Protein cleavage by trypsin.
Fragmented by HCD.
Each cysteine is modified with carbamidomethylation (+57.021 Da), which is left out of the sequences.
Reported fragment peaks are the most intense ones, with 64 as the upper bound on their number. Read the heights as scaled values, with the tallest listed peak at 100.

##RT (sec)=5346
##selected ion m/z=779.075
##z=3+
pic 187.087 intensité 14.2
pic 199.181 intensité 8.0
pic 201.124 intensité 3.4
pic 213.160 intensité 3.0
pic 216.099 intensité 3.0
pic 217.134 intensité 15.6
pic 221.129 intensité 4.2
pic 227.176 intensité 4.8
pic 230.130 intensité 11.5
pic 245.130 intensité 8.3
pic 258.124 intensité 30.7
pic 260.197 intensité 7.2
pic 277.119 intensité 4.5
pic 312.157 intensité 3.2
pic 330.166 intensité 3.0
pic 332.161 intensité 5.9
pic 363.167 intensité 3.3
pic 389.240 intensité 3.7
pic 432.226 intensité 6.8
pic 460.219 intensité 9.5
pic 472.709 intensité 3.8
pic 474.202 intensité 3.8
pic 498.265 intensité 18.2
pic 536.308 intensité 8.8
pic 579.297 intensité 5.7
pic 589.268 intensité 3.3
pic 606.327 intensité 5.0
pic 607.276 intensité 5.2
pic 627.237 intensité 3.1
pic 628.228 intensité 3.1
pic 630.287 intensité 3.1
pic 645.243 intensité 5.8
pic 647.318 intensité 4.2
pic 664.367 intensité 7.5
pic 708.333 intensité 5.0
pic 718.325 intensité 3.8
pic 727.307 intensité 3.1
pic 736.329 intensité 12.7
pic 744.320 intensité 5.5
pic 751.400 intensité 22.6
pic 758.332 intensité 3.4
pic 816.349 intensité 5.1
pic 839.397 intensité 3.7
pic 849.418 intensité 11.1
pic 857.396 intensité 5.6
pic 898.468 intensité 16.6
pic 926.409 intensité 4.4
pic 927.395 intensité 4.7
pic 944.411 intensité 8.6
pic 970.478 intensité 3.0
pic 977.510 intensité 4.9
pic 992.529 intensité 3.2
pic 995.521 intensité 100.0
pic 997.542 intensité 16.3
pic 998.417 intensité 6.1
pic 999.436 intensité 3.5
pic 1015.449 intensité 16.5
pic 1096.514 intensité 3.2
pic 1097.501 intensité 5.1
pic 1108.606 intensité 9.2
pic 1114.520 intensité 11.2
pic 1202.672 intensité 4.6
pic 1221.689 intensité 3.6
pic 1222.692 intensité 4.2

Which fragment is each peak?
* 995.521 = y9+
* 258.124 = b2+
* 751.400 = y7+
* 498.265 = y9++
* 898.468 = y8+
* 1015.449 = b10+
* 217.134 = internal-PF-CO
* 230.130 = a2+
* 1114.520 = b11+
* 460.219 = internal-PFSGA
* 1108.606 = y10+
* 536.308 = y4+
* 944.411 = b9+
* 245.130 = internal-PF
* 199.181 = internal-LI-CO
* 664.367 = y6+
* 260.197 = y2+
* 998.417 = b10-NH3+
* 332.161 = internal-PFS
* 816.349 = b7+
* 1097.501 = b11-NH3+
* 977.510 = y9-H2O+
* 227.176 = internal-LI
* 277.119 = internal-FE
* 926.409 = b9-H2O+
* 1222.692 = y11+ isotope
* 389.240 = y3+
* 1221.689 = y11+
* 363.167 = internal-FSGA
* 312.157 = internal-IDT-H2O
* 1096.514 = b11-H2O+
* 213.160 = internal-VL
* 330.166 = internal-IDT
* 216.099 = internal-TN

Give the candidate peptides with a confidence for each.
AWIDTNDAGAVLIPFSGAFELK (confident, 99%)

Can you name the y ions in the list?
y2, y3, y4, y6, y7, y8, y9, y10 and y11.